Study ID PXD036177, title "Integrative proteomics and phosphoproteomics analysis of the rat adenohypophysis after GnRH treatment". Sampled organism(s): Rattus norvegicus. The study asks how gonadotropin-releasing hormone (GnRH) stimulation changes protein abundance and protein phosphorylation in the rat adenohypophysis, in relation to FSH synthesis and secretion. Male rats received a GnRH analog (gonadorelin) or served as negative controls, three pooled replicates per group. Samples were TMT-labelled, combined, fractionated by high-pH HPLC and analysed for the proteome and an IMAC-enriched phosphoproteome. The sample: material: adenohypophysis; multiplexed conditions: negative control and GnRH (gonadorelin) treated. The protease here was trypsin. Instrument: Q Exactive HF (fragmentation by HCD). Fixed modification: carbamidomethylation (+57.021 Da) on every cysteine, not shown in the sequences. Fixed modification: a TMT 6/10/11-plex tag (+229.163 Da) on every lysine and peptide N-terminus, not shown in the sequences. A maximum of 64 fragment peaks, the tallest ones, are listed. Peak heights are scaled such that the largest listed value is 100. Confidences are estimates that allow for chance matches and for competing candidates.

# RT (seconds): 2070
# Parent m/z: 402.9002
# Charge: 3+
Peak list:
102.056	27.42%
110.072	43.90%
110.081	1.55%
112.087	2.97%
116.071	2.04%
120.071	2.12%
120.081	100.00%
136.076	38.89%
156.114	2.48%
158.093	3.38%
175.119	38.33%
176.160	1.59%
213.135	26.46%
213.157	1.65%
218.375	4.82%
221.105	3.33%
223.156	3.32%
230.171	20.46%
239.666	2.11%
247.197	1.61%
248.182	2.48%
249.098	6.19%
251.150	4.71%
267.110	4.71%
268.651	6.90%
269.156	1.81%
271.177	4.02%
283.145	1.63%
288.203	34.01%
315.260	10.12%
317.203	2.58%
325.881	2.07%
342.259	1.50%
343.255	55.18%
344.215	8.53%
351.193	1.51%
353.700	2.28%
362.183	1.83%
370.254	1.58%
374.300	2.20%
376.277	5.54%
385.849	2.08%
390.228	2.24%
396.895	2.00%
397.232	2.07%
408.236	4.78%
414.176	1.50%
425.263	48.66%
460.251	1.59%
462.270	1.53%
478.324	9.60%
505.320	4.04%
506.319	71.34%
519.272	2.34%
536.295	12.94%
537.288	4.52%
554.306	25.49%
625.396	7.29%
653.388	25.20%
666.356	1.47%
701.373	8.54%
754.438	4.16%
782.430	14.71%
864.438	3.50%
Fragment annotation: 175.119: y1, 288.203: y2, 425.263: y3, 213.135: y3^2, 554.306: y4, 701.373: y5, 351.193: y5^2, 864.438: y6, 343.255: b1, 506.319: b2, 653.388: b3, 782.430: b4, 460.251: b5^2, 158.093: y1-NH3, 271.177: y2-NH3, 408.236: y3-NH3, 536.295: y4-H2O, 268.651: y4-H2O^2, 315.260: a1, 478.324: a2, 625.396: a3, 754.438: a4, 396.895: p-H2O^3, 223.156: int. HL-CO, 249.098: int. EH-H2O, 251.150: int. HL, 267.110: int. EH, 414.176: int. FEH, 102.056: imm. E, 110.072: imm. H, 112.087: imm. R-NH3, 120.081: imm. F, 136.076: imm. Y, 230.171: intact tag, 397.232: p-H2O^3+i
Putative peptide: LYFEHLR [very high]
Modifications: only the fixed ones; Theoretical neutral mass: 1205.6760 Da; Precursor error: +2.3 ppm; Backbone bonds with an ion: 6 of 6; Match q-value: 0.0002; Taxon: Rattus norvegicus; Observed mass: 1205.679 Da; Residues the ladder does not order: none